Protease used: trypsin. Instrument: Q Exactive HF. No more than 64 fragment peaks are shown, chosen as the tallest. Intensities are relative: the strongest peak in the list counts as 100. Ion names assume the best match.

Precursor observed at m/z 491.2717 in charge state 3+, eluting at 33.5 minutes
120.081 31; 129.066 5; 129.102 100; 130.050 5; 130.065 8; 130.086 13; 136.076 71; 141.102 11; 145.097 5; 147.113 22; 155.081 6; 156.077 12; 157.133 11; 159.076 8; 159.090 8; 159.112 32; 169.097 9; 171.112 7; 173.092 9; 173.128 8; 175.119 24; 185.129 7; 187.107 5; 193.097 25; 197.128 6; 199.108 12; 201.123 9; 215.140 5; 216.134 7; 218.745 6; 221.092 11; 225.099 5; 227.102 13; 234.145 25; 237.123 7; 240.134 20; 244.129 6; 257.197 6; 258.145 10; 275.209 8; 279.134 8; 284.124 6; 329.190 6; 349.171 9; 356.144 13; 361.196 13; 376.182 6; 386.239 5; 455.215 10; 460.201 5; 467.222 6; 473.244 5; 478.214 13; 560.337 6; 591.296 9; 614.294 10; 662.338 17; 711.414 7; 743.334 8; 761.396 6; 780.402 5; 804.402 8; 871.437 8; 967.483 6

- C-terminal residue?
  Residue: lysine (K).

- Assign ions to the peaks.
  147.113 is y1 +K | 234.145 is y2 +S | 349.171 is y3 +D | 478.214 is y4 +E | 591.296 is y5 +I | 662.338 is y6 +A | 761.396 is y7 +V | 257.197 is b2 +KK | 129.102 is b2++ | 130.086 is y1-NH3 | 216.134 is y2-H2O | 460.201 is y4-H2O | 356.144 is int PEE | 455.215 is int PEEV

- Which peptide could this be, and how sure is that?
  KKPEEVVAIEDSK, firm, 99%